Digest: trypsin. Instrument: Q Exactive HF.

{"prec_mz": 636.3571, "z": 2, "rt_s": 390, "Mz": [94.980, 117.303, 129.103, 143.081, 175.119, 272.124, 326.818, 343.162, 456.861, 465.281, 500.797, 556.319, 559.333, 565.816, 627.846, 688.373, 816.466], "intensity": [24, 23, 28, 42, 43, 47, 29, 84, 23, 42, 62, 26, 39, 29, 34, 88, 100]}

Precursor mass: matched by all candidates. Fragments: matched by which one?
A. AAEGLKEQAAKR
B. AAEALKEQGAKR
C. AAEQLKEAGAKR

B, namely AAEALKEQGAKR.

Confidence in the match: 0.99
Annotation:
mz,ion
143.08,b2
175.12,y1
272.12,b3
343.16,b4
465.28,y8^2
500.80,y9^2
556.32,y10-18^2
559.33,y5
627.85,p-17^2
688.37,y6
816.47,y7